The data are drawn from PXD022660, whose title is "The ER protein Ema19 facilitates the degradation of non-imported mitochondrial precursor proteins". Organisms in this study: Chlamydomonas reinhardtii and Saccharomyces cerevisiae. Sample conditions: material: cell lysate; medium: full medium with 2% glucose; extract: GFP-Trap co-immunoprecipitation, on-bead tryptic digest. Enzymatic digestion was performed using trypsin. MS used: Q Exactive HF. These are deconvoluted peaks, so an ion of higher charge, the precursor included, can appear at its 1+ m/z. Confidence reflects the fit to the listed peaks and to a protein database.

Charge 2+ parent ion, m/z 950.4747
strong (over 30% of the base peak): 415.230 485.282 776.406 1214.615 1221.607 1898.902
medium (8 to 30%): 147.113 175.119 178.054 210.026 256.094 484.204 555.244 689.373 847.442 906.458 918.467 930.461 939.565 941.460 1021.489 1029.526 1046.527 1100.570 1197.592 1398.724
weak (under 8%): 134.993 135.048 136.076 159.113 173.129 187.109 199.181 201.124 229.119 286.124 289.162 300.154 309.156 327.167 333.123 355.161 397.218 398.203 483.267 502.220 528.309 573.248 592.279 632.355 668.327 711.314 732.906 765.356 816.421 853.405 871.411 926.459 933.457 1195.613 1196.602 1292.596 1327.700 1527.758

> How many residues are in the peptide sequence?
19 residues long.

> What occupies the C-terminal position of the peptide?
Lysine, written K.

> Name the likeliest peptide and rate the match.
EGSVEAINAVNNSSLPNGK 0.99

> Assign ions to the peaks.
147.11 -> y1, 187.11 -> y2-NH3, 256.09 -> b3-H2O, 300.15 -> int(VEA), 355.16 -> b4-H2O, 397.22 -> y4-H2O, 398.20 -> y4-NH3, 415.23 -> y4, 484.20 -> b5-H2O, 502.22 -> b5, 528.31 -> y5, 555.24 -> b6-H2O, 573.25 -> b6, 668.33 -> b7-H2O, 816.42 -> y8, 853.41 -> b9-H2O, 871.41 -> b9, 930.46 -> y9, 941.46 -> p-H2O^2, 1029.53 -> y10, 1100.57 -> y11, 1196.60 -> y12-H2O, 1197.59 -> y12-NH3, 1214.62 -> y12, 1327.70 -> y13, 1398.72 -> y14, 1527.76 -> y15

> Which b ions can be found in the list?
b5, b6 and b9.

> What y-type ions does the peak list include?
y1, y4, y5, y8, y9, y10, y11, y12, y13, y14 and y15.